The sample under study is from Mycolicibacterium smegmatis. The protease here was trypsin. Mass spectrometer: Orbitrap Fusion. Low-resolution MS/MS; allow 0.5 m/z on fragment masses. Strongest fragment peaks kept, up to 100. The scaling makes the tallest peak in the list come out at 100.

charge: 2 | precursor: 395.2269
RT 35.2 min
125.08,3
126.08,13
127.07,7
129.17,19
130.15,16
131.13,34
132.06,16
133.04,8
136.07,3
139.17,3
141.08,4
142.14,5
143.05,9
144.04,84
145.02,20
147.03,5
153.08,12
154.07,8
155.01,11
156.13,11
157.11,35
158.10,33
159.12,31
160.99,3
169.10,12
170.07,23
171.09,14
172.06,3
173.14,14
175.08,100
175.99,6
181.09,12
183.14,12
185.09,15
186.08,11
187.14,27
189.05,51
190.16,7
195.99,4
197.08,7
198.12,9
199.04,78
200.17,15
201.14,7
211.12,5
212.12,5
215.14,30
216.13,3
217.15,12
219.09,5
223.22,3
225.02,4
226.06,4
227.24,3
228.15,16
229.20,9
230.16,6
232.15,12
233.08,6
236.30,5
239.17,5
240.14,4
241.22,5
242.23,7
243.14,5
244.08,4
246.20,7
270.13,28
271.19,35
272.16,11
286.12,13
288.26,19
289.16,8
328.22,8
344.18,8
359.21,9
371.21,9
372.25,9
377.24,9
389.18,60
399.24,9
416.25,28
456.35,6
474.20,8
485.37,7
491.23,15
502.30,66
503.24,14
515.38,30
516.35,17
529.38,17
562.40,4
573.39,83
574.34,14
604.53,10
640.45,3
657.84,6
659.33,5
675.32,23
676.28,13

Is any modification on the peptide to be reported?
No modifications to list.

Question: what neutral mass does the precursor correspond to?
The neutral mass is 788.439 Da, from (m/z − 1.00728) × 2.

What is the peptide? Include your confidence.
DTALTLR
How sure: 98%

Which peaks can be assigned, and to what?
y(1) +R 175.08
y(2) +L 288.26
y(3) +T 389.18
y(5) +AL 573.39
b(2) +DT 217.15
y(1)-H2O 157.11
y(3)-H2O 371.21
y(3)-NH3 372.25
b(2)-H2O 199.04
b(3)-H2O 270.13
a(2) 189.05
y(4) or b(5) 502.30
y(5) isotope 574.34

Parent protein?
Aspartate carbamoyltransferase catalytic subunit (pyrB, A0QWS1), residues 91 to 97; it is shared, with other genes numbering 1.

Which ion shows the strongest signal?
m/z 175.08 is identified as y(1), representing the last residue (R), charge 1+.